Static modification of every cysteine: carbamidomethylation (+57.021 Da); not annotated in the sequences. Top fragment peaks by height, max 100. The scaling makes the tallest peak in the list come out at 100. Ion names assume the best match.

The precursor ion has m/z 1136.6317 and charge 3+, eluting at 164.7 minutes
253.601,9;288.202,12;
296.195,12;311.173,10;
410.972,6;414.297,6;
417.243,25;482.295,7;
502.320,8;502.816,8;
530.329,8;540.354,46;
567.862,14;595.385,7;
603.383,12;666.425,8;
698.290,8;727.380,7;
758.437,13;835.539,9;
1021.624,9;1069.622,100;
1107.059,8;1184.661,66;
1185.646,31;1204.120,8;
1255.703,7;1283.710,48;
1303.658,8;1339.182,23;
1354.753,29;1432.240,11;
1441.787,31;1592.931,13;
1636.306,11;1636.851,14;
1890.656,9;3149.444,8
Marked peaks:
288.202: y2 +LR
417.243: y3 +E
530.329: y4 +L
758.437: y6 +DI
1069.622: y9 +PLT
1184.661: y10 +D
1283.710: y11 +V
1354.753: y12 +A
1441.787: y13 +S
540.354: b5
835.539: b8 +PVV
1021.624: b10 +SV
567.862: b11(2+) +I
603.383: b12(2+) +A
502.320: b10-18(2+)
502.816: b10-17(2+)
296.195: internal PVV
482.295: internal PVVSV
Proposed sequence: LANKIPVVSVIAIMGTTEESAVDPLTDILELR, high
Modifications: none | Formula: C151H259N37O49S | Precursor mass error: +2.9 ppm | Matched intensity: 68% | Bonds covered: 14 of 31 | Observed mass: 3406.873 Da | Residues the ladder does not order: L1-I5, P6-V8, S9-V10, I13-E19, P24-T26, D27-I28, L31-R32

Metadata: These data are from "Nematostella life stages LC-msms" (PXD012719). The analysed material came from Nematostella vectensis. Digestion of the proteins employed trypsin. Fragmentation: HCD; instrument: Q Exactive.